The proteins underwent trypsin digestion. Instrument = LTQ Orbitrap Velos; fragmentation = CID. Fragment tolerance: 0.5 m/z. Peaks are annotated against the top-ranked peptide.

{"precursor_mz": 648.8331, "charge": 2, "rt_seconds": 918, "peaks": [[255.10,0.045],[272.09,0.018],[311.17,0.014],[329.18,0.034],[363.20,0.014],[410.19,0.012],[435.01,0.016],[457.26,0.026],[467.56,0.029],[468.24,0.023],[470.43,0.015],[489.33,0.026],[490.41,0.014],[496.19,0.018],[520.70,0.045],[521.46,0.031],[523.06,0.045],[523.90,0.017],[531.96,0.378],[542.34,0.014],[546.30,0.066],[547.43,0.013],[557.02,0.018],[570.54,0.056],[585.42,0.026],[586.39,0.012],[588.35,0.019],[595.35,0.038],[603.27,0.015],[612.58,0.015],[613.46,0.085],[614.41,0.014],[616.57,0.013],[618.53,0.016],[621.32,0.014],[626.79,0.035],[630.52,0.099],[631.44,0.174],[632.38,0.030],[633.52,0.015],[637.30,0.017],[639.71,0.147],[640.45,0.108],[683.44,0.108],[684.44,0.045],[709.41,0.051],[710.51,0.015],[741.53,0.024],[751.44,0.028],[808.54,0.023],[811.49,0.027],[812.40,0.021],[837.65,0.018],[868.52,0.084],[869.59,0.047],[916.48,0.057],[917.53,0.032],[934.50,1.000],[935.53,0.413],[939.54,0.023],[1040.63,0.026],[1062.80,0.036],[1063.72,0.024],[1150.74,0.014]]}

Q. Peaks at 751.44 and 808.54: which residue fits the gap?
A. The gap comes to 57.10. The residue that fits is glycine (G), residue mass 57.02.

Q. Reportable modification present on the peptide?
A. No modifications to list.

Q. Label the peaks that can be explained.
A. 489.33: y5; 546.30: y6 +G; 709.41: y7 +Y; 934.50: y9 +PQ; 531.96: y10++ +K; 613.46: y11++ +Y; 751.44: b6; 808.54: b7 +G; 916.48: y9-H2O; 570.54: b5-H2O; 639.71: parent-H2O++; 547.43: y6 M+1; 710.51: y7 M+1; 935.53: y9 M+1

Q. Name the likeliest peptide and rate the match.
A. AYKPQYGPGTSK
P(correct): 99%

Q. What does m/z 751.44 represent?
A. Peak m/z 751.44 -> b6: the first 6 residues (AYKPQY), charge 1+.

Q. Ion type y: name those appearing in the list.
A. y5, y6, y7, y9, y10 and y11.

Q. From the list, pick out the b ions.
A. b6 and b7.